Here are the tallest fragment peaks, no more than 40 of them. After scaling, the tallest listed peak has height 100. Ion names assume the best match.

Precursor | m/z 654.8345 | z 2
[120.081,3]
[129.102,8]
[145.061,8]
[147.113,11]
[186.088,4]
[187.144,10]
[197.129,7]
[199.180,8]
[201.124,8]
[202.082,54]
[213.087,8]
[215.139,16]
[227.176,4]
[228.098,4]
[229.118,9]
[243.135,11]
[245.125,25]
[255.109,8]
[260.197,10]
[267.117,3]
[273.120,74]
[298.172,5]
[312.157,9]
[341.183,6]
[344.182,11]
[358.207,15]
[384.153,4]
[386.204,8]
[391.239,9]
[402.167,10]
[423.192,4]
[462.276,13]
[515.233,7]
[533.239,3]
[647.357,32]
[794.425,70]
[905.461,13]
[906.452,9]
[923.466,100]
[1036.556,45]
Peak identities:
- 147.113: y1 +K
- 260.197: y2 +L
- 391.239: y3 +M
- 462.276: y4 +A
- 647.357: y6 +GQ
- 794.425: y7 +F
- 923.466: y8 +E
- 1036.556: y9 +I
- 145.061: b2 +SG
- 202.082: b3 +G
- 273.120: b4 +A
- 386.204: b5 +I
- 129.102: y1-H2O
- 905.461: y8-H2O
- 255.109: b4-H2O
- 245.125: a4
- 358.207: a5
- 186.088: int(GQ)
- 215.139: int(IE-CO)
- 243.135: int(IE)
- 120.081: imm F
ID: SGGAIEFGQAMLK
Reliability: 99%
PTMs: none; Formula: C57H93N15O18S; Calculated monoisotopic mass: 1307.6544 Da; Mass error: +0.1 ppm; Matched intensity: 81%; Bonds covered: 10 of 12; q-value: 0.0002; Neutral mass: 1307.654 Da

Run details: Species in the dataset: Spodoptera frugiperda and Trichoplusia ni. Experimental condition: strain: High Five; material: cells; extract: tryptic peptides, high pH reversed-phase prefractionated; method: MaxQuant Andromeda peak list, HCD FTMS. The peptides result from digestion with trypsin. These are deconvoluted peaks, so an ion of higher charge, the precursor included, can appear at its 1+ m/z.